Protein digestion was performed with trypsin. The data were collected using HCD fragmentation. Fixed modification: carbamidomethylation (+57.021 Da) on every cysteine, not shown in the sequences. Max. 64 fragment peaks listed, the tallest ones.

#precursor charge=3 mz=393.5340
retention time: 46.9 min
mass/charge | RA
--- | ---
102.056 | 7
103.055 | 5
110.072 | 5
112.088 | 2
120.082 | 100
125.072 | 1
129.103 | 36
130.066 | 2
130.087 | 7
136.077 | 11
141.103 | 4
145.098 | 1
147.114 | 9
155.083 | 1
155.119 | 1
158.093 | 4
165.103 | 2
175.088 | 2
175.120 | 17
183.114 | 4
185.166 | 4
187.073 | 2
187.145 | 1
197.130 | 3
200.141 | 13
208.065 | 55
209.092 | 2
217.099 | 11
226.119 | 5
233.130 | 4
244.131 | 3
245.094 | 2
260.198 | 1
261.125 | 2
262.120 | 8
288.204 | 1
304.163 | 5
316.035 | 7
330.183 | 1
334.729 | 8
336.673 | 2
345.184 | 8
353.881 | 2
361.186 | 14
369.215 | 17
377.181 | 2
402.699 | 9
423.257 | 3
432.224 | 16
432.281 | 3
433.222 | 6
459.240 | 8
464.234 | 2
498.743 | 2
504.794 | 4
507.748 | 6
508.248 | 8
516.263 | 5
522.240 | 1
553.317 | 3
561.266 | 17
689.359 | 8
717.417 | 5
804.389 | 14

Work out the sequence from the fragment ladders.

Precursor (3+) at m/z 393.5340: neutral mass 1177.580 Da.

With water plus a proton (19.018) as the starting point, the y ladder from the C-terminus reads:
y1 175.120: +156.102 = R
y2 304.163: +129.043 = E
y3 361.186: +57.023 = G
y4 432.224: +71.038 = A
y5 561.266: +129.042 = E
y6 689.359: +128.093 = K
y7 804.389: +115.030 = D
Subtracting the last y ion from MH+: 374.20 = unidentified residues

Reading, N- to C-terminus: <374.20>DKEAGER (unresolved stretches are given as masses).

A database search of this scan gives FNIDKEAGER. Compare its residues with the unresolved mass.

The gap of 374.20 is FNI, calculated 374.195.
Peptide mass: 1177.573 Da (calculated).

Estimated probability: 99%
Assigned peaks: 120.082 [immonium F], 561.266 [y5], 175.120 [y1], 432.224 [y4], 804.389 [y7], 361.186 [y3], 402.699 [y7²⁺], 689.359 [y6], 459.240 [y8²⁺], 262.120 [b2], 345.184 [y6²⁺], 102.056 [immonium E], 507.748 [y9-NH3²⁺], 516.263 [y9²⁺], 304.163 [y2], 158.093 [y1-NH3], 244.131 [int. DK], 336.673 [y6-NH3²⁺], 112.088 [immonium R-NH3], 187.073 [int. GE], 245.094 [b2-NH3]